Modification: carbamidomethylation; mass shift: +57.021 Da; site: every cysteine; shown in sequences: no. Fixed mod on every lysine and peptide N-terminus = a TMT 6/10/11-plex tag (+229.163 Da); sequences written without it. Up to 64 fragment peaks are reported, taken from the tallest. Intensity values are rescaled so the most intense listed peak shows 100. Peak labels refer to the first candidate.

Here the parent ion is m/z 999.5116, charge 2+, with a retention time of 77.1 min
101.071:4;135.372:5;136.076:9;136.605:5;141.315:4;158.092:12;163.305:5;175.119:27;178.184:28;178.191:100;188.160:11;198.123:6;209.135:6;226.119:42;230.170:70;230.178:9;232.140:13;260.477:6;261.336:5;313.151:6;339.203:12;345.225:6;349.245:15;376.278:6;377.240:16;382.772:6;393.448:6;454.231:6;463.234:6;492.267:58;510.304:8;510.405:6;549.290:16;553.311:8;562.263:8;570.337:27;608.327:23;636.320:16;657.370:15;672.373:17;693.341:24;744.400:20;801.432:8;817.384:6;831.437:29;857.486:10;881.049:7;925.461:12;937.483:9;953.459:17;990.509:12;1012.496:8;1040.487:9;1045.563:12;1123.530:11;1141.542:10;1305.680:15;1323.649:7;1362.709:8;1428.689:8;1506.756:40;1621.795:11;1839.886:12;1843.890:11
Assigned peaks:
Q immonium	101.07
Y immonium	136.08
y1-NH3+	158.09
y1+	175.12
internal PQ-CO	198.12
internal PQ	226.12
whole tag	230.17
y2+	232.14
internal SPQ	313.15
internal PQL	339.20
y3+	345.23
a1+	349.25
b1+	377.24
b2+	492.27
b3+	549.29
y5-NH3+	553.31
y5+	570.34
a4+	608.33
b4+	636.32
y6+	657.37
b5+	693.34
y7+	744.40
y8+	857.49
a7+	925.46
b7+	953.46
parent-H2O++	990.51
a8+	1012.50
b8+	1040.49
y10+	1045.56
b9-H2O+	1123.53
b9+	1141.54
y12+	1305.68
b11-H2O+	1323.65
y13+	1362.71
b12+	1428.69
y15+	1506.76
y16+	1621.80
Proposed sequence: FDGSGPYSTLSSPQLGR
Assignment confidence: 99%
Calculated mass: 1997.0057 Da
Precursor error: +1.5 ppm
Matched intensity: 66%
Bond coverage: 14 of 16
Protein's organism: Homo sapiens
Precursor neutral mass: 1997.009 Da

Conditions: Species of origin: Homo sapiens. Enzyme used for proteolysis: trypsin. Data were collected with HCD fragmentation on Q Exactive.